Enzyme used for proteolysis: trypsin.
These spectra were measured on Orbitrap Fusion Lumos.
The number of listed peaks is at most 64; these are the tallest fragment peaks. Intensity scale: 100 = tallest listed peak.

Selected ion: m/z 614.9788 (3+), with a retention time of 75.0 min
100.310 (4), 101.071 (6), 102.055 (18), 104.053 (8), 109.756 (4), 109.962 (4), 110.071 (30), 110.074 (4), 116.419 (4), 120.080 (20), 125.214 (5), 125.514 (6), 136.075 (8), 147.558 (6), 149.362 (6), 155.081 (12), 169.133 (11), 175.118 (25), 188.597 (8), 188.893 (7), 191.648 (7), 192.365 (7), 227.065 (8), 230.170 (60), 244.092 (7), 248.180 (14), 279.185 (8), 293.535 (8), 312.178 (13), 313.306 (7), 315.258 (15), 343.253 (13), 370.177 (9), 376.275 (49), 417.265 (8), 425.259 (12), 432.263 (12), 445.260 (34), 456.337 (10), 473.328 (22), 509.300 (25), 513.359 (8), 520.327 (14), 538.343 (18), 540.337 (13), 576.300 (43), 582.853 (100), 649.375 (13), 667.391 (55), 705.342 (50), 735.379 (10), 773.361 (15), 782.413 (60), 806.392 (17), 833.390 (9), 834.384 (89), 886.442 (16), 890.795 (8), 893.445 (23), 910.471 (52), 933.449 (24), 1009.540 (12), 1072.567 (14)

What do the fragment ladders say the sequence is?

Precursor at m/z 614.9788 and 3+, hence neutral mass 1841.915 Da.

y ions read from the C-terminal end; the starting point is water plus a proton (19.018):
y1 175.118: +156.100 = R
y2 312.178: +137.060 = H
y3 425.259: +113.081 = L/I
y4 538.343: +113.084 = L/I
y5 667.391: +129.048 = E
y6 782.413: +115.022 = D
y7 910.471: +128.058 = Q
y8 1009.540: +99.069 = V
From the last y ion up to MH+: 833.38 = a gap that this step does not resolve

Take a proton (1.007) as the start and read the b series from the N-terminus:
b2 445.260: +444.253 = maybe N + T, or Q + S, after taking off the terminal +229.16; order not shown
b3 576.300: +131.040 = M
b4 705.342: +129.042 = E
b5 834.384: +129.042 = E
b6 933.449: +99.065 = V

Together the steps give [gap 444.253]MEEVQDELLHR, with each open stretch written as its mass. L = Leu or Ile.

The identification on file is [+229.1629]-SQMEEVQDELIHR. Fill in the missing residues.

Gap 444.253 -> [+229.1629]-SQ (444.254)
Peptide mass: 1841.914 Da (calculated).

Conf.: confident
Peak labels: b5+ (834.384), y6+ (782.413), cleaved tag (230.170), y5+ (667.391), y7+ (910.471), b4+ (705.342), b3+ (576.300), b2+ (445.260), H immonium (110.071), y1+ (175.118), b6+ (933.449), y7-NH3+ (893.445), E immonium (102.055), y4+ (538.343), a5+ (806.392), y5-H2O+ (649.375), y2+ (312.178), y3+ (425.259), y8+ (1009.540), a2+ (417.265), M immonium (104.053), int(QD) (244.092), Q immonium (101.071)